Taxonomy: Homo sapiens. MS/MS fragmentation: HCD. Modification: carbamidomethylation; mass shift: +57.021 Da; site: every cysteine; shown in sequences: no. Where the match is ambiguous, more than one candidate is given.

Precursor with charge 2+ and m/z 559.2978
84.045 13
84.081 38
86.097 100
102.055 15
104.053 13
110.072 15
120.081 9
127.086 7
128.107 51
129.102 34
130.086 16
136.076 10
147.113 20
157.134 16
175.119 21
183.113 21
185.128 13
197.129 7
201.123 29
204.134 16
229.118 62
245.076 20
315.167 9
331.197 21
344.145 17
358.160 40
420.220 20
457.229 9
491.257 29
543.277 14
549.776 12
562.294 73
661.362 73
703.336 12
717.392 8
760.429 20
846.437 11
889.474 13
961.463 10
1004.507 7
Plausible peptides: {"LDEVVAAGSTR": 0.99}
PTMs: none | Precursor mass error: +3.2 ppm | Backbone bonds with an ion: 8 of 10 | Source protein: Medium-chain acyl-CoA ligase ACSF2, mitochondrial (ACSF2, Q96CM8) | Location: 229-239
Matched peaks:
imm(E-H2O) 84.045
imm(L/I) 86.097
imm(E) 102.055
y1 175.119
a2 201.123
b2 229.118
int. DE 245.076
int. DEV 344.145
b3 358.160
y4 420.220
b4 457.229
y5 491.257
y6 562.294
y7 661.362
y8 760.429
y9 889.474
y10 1004.507